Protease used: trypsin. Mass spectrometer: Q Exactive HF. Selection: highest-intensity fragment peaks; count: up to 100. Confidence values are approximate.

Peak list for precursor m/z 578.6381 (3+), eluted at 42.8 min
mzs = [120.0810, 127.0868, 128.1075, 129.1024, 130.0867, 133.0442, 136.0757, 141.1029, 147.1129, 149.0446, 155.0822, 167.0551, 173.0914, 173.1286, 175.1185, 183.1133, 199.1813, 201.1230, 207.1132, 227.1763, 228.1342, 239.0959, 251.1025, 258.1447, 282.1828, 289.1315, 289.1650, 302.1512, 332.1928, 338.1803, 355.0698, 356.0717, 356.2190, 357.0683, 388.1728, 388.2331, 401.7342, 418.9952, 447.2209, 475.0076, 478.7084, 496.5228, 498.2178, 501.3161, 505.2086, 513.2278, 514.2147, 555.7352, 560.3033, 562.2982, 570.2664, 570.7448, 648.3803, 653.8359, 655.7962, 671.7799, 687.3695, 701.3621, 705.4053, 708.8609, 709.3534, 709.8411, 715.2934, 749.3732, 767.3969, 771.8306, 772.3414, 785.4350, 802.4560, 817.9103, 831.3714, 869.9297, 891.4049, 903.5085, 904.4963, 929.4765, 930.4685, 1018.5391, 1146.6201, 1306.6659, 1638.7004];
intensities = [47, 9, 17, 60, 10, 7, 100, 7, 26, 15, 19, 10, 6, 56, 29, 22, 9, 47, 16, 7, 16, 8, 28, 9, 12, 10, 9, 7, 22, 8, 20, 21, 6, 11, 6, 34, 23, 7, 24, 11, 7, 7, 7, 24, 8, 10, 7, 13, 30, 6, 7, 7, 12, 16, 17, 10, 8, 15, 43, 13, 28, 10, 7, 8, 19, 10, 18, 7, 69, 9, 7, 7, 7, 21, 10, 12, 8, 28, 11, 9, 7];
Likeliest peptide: VTVQC[Carbamidomethyl]KDTPGFIVNR (0.99)
Mods: carbamidomethylation on C5 | Calculated mass: 1732.8930 Da | Precursor mass error: -0.3 ppm | Observed mass: 1732.892 Da | Residues the ladder does not order: V3-Q4
Peak annotations: 120.0810 is imm. F, 127.0868 is int. PG-28, 133.0442 is imm. C(cam), 155.0822 is int. PG, 173.1286 is a2, 175.1185 is y1, 183.1133 is b2-18, 201.1230 is b2, 228.1342 is int. VQ, 282.1828 is b3-18, 289.1315 is int. C[Carbamidomethyl]K, 289.1650 is y2, 302.1512 is int. PGF, 388.2331 is y3, 401.7342 is y7(2+), 501.3161 is y4, 505.2086 is int. C[Carbamidomethyl]KDT, 570.2664 is b5-18, 648.3803 is y5, 653.8359 is y11(2+), 705.4053 is y6, 708.8609 is y12-18(2+), 709.3534 is y12-17(2+), 767.3969 is y13(2+), 785.4350 is y7-17, 802.4560 is y7, 817.9103 is y14(2+), 903.5085 is y8, 1018.5391 is y9, 1146.6201 is y10, 1306.6659 is y11